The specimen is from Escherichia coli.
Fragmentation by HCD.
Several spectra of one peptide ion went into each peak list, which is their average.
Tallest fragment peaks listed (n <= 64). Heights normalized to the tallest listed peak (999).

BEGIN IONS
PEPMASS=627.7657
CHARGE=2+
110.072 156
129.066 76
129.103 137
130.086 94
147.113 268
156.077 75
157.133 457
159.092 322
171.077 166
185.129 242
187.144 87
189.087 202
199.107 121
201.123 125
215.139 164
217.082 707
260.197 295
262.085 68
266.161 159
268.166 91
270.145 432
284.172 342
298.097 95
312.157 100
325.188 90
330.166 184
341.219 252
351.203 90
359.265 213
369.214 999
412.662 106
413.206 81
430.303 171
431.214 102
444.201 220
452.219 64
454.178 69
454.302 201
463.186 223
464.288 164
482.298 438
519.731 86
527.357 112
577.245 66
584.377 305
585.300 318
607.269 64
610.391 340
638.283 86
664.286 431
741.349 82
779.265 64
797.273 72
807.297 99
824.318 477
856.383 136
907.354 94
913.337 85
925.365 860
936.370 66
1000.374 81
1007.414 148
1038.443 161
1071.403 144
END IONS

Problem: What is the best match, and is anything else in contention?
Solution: {"TDITC(cam)GYC(cam)HK": 0.99}

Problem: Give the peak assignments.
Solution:
y7+	925.37
b2+	217.08
y6+	824.32
y5+	664.29
y2+	284.17
y1+	147.11
y7++	463.19
y3+	444.20
a2+	189.09
b3+	330.17
y8+	1038.44
y2-H2O+	266.16
Imm-H	110.07
y1-H2O+	129.10
y6++	412.66
b4+	431.21
b3-H2O+	312.16
y6-NH3+	807.30
y1-NH3+	130.09
y7-H2O+	907.35
y8++	519.73
b4-H2O+	413.21
y7-H2O++	454.18
y9++	577.25
y4+	607.27